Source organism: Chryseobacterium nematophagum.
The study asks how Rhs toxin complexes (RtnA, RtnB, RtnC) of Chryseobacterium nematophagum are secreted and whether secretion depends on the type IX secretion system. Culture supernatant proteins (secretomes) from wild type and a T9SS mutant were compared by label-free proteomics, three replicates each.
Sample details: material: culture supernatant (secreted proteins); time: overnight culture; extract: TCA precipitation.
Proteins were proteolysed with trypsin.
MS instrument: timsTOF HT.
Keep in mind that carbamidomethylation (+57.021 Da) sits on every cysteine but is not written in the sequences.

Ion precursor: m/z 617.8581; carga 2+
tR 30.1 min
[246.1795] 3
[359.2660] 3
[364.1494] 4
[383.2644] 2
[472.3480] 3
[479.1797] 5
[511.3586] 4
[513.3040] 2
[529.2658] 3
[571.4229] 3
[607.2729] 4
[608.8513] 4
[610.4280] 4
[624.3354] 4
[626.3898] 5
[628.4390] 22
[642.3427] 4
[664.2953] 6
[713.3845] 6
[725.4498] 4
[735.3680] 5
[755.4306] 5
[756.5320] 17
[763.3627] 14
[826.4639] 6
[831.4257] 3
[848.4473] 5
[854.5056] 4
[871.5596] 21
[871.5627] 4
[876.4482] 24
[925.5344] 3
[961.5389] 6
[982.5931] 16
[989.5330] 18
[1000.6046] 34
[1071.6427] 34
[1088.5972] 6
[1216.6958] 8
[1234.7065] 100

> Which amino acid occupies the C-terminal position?
Lysine (K)

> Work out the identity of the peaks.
{"246.1795": "y2 +VK", "359.2660": "y3 +L", "472.3480": "y4 +L", "571.4229": "y5 +V", "628.4390": "y6 +G", "756.5320": "y7 +K", "871.5627": "y8 +D", "1000.6046": "y9 +E", "1071.6427": "y10 +A", "364.1494": "b3 +YAE", "479.1797": "b4 +D", "607.2729": "b5 +K", "664.2953": "b6 +G", "763.3627": "b7 +V", "876.4482": "b8 +L", "989.5330": "b9 +L", "1088.5972": "b10 +V", "982.5931": "y9-H2O", "735.3680": "a7", "848.4473": "a8", "961.5389": "a9", "608.8513": "prec-H2O^2+", "1234.7065": "prec", "383.2644": "internal-GVLL"}

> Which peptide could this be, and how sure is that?
#1 YAEDKGVLLVK 0.99

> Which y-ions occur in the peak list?
y2, y3, y4, y5, y6, y7, y8, y9 and y10.

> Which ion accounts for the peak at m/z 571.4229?
What appears at m/z 571.4229 is y5, namely the last 5 residues (VLLVK), charge 1+.